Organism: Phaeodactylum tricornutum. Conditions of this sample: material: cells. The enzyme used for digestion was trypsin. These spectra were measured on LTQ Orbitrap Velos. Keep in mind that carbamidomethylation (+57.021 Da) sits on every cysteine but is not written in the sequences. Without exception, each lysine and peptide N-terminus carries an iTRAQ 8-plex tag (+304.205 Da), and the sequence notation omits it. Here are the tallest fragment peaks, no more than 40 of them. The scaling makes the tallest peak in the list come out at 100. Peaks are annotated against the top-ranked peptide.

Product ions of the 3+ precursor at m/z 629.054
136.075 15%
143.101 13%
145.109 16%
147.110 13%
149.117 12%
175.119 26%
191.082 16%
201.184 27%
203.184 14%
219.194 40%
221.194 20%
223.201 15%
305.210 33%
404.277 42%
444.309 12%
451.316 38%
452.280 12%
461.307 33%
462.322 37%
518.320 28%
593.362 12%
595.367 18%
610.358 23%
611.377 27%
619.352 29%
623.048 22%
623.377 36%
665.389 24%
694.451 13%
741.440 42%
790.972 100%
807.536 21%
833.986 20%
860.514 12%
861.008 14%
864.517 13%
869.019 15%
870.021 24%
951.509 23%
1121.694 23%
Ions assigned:
- 175.119: y1
- 694.451: y3
- 807.536: y4
- 1121.694: y7
- 741.440: y10++
- 404.277: b1
- 518.320: b2
- 665.389: b3
- 623.048: precursor-H2O+++
- 623.377: precursor-NH3+++
- 305.210: cleaved tag
Possible sequences:
1) VNFVNTVLSKR	near certain
PTMs: only the fixed ones; Formula: C71[13C]14H145N23[15N]2O22; Explained intensity: 32%; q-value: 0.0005; Source protein: glutamate--tRNA ligase (GluRS_1, B7FQ83); Protein positions: 240-250; Measured neutral mass: 1884.140 Da; Stretches of unproven order: N5-V7, S9-K10